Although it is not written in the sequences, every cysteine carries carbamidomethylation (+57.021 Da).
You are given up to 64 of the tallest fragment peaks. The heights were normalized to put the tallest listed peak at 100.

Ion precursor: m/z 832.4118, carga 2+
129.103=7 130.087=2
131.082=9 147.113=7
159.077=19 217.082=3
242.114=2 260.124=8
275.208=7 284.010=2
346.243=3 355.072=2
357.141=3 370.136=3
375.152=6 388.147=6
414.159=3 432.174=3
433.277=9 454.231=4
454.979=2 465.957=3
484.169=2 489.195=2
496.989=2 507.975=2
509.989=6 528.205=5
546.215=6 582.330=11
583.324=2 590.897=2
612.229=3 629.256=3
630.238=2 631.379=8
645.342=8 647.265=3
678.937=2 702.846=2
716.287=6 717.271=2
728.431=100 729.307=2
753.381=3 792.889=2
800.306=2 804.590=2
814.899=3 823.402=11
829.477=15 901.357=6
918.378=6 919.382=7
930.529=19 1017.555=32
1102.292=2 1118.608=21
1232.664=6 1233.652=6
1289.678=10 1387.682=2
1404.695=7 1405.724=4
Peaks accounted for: 728.431 [y7], 1017.555 [y10], 1118.608 [y11], 159.077 [b2], 930.529 [y9], 829.477 [y8], 823.402 [p-H2O(2+)], 1289.678 [y13], 433.277 [y4], 131.082 [a2], 631.379 [y6], 260.124 [b3], 645.342 [y13(2+)], 275.208 [y2], 1404.695 [y14], 129.103 [y1-H2O], 147.113 [y1], 546.215 [b6], 1232.664 [y12], 918.378 [b10-H2O], 388.147 [internal-TDGN], 716.287 [b8-H2O], 375.152 [b4], 528.205 [b6-H2O], 454.231 [internal-PPTSA], 217.082 [internal-TD], 647.265 [b7], 629.256 [b7-H2O], 753.381 [y15(2+)], 357.141 [b4-H2O], 346.243 [y3], 414.159 [b5-H2O], 432.174 [b5], 630.238 [b7-NH3], 1387.682 [y14-NH3], 717.271 [b8-NH3], 242.114 [b3-H2O], 702.846 [y14(2+)], 130.087 [y1-NH3]
Proposed sequence: SATDGNTSTTPPTSAKK
Match confidence: 0.99
Chemical formula: C67H114N20O29; Precursor error: +1.8 ppm; Explained intensity: 82%; Protein match: Cullin-4B (CUL4B, Q13620); Protein positions: 40-56; Species: Homo sapiens

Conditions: Taxonomy: Homo sapiens. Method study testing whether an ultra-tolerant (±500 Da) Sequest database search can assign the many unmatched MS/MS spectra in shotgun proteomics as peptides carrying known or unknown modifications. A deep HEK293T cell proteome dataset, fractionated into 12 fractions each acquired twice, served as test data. Recorded for this sample: strain: HEK293T; material: cells; method: Q Exactive, data-dependent MS/MS. The proteins had been digested by trypsin. The peptide ions were fragmented by HCD.